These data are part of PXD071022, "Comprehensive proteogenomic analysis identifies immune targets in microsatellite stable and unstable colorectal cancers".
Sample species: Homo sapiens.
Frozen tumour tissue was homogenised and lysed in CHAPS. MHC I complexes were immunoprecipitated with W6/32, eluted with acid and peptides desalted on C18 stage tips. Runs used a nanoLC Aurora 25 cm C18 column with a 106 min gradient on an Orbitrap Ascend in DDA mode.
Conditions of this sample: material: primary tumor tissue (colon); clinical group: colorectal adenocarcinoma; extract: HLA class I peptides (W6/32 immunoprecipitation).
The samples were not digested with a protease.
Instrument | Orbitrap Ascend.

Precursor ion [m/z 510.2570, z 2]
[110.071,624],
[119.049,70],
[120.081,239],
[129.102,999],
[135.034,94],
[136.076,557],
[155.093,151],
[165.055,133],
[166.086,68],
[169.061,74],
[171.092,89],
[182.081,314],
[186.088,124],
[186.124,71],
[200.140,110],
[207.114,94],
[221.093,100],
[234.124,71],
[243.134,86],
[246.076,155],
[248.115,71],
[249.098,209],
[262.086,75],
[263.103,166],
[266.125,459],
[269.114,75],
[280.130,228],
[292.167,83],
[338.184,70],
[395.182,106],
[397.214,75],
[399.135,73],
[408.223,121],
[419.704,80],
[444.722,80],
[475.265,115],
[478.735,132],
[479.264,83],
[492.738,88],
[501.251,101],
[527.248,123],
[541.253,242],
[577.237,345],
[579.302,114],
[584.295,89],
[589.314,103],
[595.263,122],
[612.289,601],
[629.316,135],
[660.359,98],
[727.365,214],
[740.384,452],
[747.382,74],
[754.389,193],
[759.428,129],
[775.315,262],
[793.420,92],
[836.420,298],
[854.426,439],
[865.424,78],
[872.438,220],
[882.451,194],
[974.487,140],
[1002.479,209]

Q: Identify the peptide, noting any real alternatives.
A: HQFQAKNF
Estimated probability: 0.99

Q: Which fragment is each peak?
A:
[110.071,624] immonium H,
[119.049,70] none,
[120.081,239] immonium F,
[129.102,999] none,
[135.034,94] none,
[136.076,557] none,
[155.093,151] none,
[165.055,133] none,
[166.086,68] y1+,
[169.061,74] none,
[171.092,89] none,
[182.081,314] none,
[186.088,124] none,
[186.124,71] none,
[200.140,110] internal AK,
[207.114,94] none,
[221.093,100] none,
[234.124,71] none,
[243.134,86] none,
[246.076,155] none,
[248.115,71] b2-H2O+,
[249.098,209] b2-NH3+,
[262.086,75] none,
[263.103,166] y2-NH3+,
[266.125,459] b2+,
[269.114,75] none,
[280.130,228] y2+,
[292.167,83] none,
[338.184,70] none,
[395.182,106] b3-H2O+,
[397.214,75] none,
[399.135,73] none,
[408.223,121] y3+,
[419.704,80] none,
[444.722,80] none,
[475.265,115] internal FQAK,
[478.735,132] none,
[479.264,83] y4+,
[492.738,88] none,
[501.251,101] prec-H2O++,
[527.248,123] none,
[541.253,242] b4+,
[577.237,345] none,
[579.302,114] none,
[584.295,89] a5+,
[589.314,103] none,
[595.263,122] b5-NH3+,
[612.289,601] b5+,
[629.316,135] none,
[660.359,98] none,
[727.365,214] none,
[740.384,452] b6+,
[747.382,74] none,
[754.389,193] y6+,
[759.428,129] none,
[775.315,262] none,
[793.420,92] none,
[836.420,298] b7-H2O+,
[854.426,439] b7+,
[865.424,78] y7-NH3+,
[872.438,220] none,
[882.451,194] y7+,
[974.487,140] none,
[1002.479,209] none

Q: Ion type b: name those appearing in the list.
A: b2, b4, b5, b6 and b7.

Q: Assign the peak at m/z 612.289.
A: The ion observed at m/z 612.289 is b5+. It represents the first 5 residues (HQFQA), charge 1+.

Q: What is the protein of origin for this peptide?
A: F-actin-capping protein subunit alpha-2 (CAPZA2, P47755), residues 161 to 168.

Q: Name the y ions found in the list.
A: y1, y2, y3, y4, y6 and y7.